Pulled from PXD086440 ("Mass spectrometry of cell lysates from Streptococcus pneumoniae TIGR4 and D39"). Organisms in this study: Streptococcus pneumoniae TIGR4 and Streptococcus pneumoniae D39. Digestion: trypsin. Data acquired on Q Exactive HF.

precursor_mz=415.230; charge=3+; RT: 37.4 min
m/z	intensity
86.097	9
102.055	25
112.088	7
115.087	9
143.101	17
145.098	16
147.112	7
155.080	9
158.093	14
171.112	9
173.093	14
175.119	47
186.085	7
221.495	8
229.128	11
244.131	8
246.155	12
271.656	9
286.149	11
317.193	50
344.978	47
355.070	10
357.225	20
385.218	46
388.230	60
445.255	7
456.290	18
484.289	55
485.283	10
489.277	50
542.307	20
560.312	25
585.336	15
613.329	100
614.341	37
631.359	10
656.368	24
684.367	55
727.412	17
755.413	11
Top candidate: REVVEAATAAAR
P(correct): 0.99
Modifications: none | Molecular formula: C51H90N18O18 | Calculated monoisotopic mass: 1242.6680 Da | Matched intensity: 81% | Cleavages seen: 10 of 11 | Protein: Small ribosomal subunit protein bS1 (rpsA, Q8CWR9) | Species: Streptococcus pneumoniae | Neutral mass: 1242.668 Da | Residues whose order the peaks leave open: R1-E2
Ion assignments: 175.119: y1 +R | 246.155: y2 +A | 317.193: y3 +A | 388.230: y4 +A | 489.277: y5 +T | 560.312: y6 +A | 631.359: y7 +A | 286.149: b2 +RE | 385.218: b3 +V | 484.289: b4 +V | 613.329: b5 +E | 684.367: b6 +A | 755.413: b7 +A | 158.093: y1-17 | 229.128: y2-17 | 542.307: y6-18 | 271.656: y6-18^2 | 357.225: a3 | 456.290: a4 | 585.336: a5 | 656.368: a6 | 727.412: a7 | 145.098: int AT-28 | 155.080: int AT-18 | 173.093: int AT | 244.131: int AAT | 102.055: E immonium | 112.088: R-17 immonium